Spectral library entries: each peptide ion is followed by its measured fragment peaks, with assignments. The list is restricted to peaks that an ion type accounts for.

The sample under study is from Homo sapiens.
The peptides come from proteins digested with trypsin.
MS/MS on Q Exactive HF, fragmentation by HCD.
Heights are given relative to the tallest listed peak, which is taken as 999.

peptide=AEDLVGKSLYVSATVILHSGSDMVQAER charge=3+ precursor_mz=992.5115
  136.076/107 <Imm-Y>
  173.092/96 <a2>
  175.119/146 <y1>
  186.123/110 <int GK>
  201.087/198 <b2>
  201.122/126 <int SL>
  225.099/81 <int HS>
  229.119/95 <int DL>
  245.077/61 <int ED>
  251.150/87 <int LH>
  285.193/63 <int VGK>
  316.114/999 <b3>
  328.187/78 <int DLV>
  364.185/89 <int SLY>
  375.199/58 <y3>
  401.203/329 <a4>
  429.198/407 <b4>
  500.271/129 <a5>
  503.258/70 <y4>
  528.266/191 <b5>
  599.766/90 <y11-H2O++>
  608.769/195 <y11++>
  665.310/55 <y12++>
  708.872/130 <b14-H2O++>
  713.390/63 <b7>
  733.365/294 <y6>
  758.404/73 <b15-H2O++>
  800.414/105 <b8>
  848.384/58 <y7>
  895.487/56 <b9-H2O>
  900.946/53 <y17++>
  935.417/73 <y8>
  950.485/66 <y18++>
  1032.015/76 <y19++>
  1076.559/123 <b10>
  1079.478/934 <y10>
  1088.556/54 <y20++>
  1132.075/110 <y21++>
  1175.634/132 <b11>
  1216.538/857 <y11>
  1224.633/159 <y23++>
  1329.623/478 <y12>
  1417.716/52 <b14-NH3>
  1442.703/295 <y13>
  1541.774/84 <y14>
  1642.814/72 <y15>
  1800.897/80 <y17>
Posterior probability: 0.99